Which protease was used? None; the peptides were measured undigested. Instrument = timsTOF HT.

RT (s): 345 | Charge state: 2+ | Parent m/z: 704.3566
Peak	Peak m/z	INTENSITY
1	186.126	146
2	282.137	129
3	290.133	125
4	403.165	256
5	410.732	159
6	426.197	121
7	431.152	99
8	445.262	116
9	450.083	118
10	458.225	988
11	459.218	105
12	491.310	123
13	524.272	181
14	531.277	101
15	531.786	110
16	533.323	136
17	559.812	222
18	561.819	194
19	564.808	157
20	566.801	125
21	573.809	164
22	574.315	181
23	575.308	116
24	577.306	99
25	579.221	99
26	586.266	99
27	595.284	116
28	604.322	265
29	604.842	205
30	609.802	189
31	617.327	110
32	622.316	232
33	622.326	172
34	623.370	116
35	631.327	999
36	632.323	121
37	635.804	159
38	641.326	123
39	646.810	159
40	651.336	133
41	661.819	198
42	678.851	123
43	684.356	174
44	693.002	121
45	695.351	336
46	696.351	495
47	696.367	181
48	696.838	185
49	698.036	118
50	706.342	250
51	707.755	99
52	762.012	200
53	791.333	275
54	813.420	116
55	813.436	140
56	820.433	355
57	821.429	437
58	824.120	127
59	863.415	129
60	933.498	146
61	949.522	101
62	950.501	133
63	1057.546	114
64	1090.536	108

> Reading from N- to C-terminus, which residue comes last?
Glutamine, written Q.

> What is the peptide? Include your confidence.
EAVCGKPKHPVDQ
P(correct): 99%

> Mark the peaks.
403.165 = b4; 458.225 = y4; 491.310 = internal-KPKH; 524.272 = b10++; 564.808 = b11-H2O++; 573.809 = b11++; 574.315 = b11++ 13C; 595.284 = y5; 604.322 = y11++; 622.316 = b12-H2O++; 631.327 = b12++; 695.351 = p-H2O++; 706.342 = y6-NH3; 813.436 = b8; 820.433 = y7; 950.501 = b9; 1090.536 = y10-H2O

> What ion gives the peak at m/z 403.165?
m/z 403.165 is assigned as b4, that is, the first 4 residues (EAVC), charge 1+.

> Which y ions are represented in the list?
y4, y5, y7 and y11.

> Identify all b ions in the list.
b4, b8, b9, b10, b11 and b12.

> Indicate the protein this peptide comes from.
Haptoglobin (Hp, Q61646), residues 87 to 99.